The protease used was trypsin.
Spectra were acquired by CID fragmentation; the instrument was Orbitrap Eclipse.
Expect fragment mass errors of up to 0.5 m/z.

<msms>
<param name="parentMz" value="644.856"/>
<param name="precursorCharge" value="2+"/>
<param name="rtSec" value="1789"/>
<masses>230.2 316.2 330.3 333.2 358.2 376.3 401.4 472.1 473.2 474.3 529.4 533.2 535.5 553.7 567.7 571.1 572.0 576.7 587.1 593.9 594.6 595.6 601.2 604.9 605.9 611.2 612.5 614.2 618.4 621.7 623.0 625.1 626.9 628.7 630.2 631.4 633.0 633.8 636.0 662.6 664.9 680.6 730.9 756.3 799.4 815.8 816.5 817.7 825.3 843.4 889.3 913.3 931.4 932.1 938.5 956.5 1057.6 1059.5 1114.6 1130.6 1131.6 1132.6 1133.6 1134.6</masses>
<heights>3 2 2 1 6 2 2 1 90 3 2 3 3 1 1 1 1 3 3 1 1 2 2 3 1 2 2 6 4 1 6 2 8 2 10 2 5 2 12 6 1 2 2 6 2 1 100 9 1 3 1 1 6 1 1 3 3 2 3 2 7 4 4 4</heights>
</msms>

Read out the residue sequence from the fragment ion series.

The precursor has m/z 644.856 and charge 2+, which gives a neutral mass of 1287.697 Da.

y-ion series, C-terminus onward, starting at 19.018 (water plus a proton):
y ion 533.2: +514.2 = a gap, left open
y ion 816.5: +283.3 = possibly P + W (order not shown)
y ion 931.4: +114.9 = D
From: last y ion; to: whole peptide (MH+); difference: 357.3 = Q with the terminal +229.16

From the N-terminus, the b series, with one proton (1.007) as its origin:
b1 358.2: +357.2 = Q with the terminal +229.16
b2 473.2: +115.0 = D
b ion 756.3: +283.1 = possibly P + W (order not shown)
b ion 843.4: +87.1 = S
b ion 956.5: +113.1 = L/I
b ion 1057.6: +101.1 = T
b ion 1114.6: +57.0 = G
Remaining mass between the last b ion and MH+ - H2O: 156.1 = R

Together the steps give [TMT6plex]-QD(283.1 Da)SLTGR, with each open stretch written as its mass. Leu and Ile weigh the same, so both are written L.

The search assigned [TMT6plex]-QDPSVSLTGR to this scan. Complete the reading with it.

Gap 283.1 -> PSV (283.153)
Peptide mass: 1287.699 Da (calculated).

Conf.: firm, 99%
Peak labels:
358.2: b1+
473.2: b2+
474.3: b2+ 13C
533.2: y5+
636.0: parent-H2O++
756.3: b5+
816.5: y8+
817.7: y8+ 13C
843.4: b6+
931.4: y9+
956.5: b7+
1057.6: b8+
1114.6: b9+